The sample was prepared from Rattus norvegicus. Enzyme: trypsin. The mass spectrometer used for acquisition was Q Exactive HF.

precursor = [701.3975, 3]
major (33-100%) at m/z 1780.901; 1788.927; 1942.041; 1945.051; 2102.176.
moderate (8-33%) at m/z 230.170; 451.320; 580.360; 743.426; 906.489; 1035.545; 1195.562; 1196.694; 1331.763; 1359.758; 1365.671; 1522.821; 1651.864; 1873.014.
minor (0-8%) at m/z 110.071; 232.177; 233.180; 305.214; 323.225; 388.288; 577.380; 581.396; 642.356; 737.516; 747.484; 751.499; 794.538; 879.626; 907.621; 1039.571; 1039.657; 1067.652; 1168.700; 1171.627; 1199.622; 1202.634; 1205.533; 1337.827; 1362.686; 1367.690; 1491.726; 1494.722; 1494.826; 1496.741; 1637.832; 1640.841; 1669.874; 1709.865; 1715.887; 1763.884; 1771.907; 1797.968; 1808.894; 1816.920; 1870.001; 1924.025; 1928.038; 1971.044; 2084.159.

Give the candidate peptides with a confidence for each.
* (tmtpro)-K(tmtpro)GIC(cam)EYYEK(tmtpro), 99%

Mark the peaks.
whole tag at 305.214 | y1+ at 451.320 | y2+ at 580.360 | b1+ at 737.516 | y3+ at 743.426 | b2+ at 794.538 | a3+ at 879.626 | y4+ at 906.489 | b3+ at 907.621 | a4+ at 1039.657 | b4+ at 1067.652 | a5+ at 1168.700 | y6+ at 1195.562 | b5+ at 1196.694 | a6+ at 1331.763 | b6+ at 1359.758 | y8+ at 1365.671 | a7+ at 1494.826 | b7+ at 1522.821 | b8+ at 1651.864 | precursor+ at 2102.176

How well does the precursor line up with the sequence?
The error is +0.3 ppm, given a calculated m/z of 701.3973.

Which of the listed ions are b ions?
b1, b2, b3, b4, b5, b6, b7 and b8.